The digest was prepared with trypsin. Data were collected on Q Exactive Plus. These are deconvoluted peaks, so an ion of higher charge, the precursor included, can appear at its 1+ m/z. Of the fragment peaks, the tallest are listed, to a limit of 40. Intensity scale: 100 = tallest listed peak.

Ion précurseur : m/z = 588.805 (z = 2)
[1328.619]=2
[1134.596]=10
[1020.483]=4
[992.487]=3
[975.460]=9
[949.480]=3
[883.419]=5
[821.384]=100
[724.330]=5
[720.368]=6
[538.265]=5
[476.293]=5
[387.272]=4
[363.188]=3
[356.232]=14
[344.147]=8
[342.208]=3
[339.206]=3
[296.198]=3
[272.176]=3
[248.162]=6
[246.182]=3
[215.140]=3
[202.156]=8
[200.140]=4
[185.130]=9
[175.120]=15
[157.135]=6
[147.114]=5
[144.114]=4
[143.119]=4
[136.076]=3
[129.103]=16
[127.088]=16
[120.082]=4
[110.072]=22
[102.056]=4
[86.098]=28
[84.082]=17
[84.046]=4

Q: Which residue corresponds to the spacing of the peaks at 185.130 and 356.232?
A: The gap amounts to 171.102; the matching residue is lysine (K) with carbamylation at residue mass 171.101.

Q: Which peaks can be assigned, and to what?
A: 175.120 (y1), 538.265 (y4), 724.330 (y6), 821.384 (y7), 992.487 (y8), 185.130 (b2), 356.232 (b3), 975.460 (y8-NH3), 339.206 (b3-NH3), 157.135 (a2), 84.046 (immonium E-H2O), 86.098 (immonium L/I), 102.056 (immonium E), 120.082 (immonium F)

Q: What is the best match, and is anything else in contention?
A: {"IAK[Carbamyl]PGEFSER": "90%"}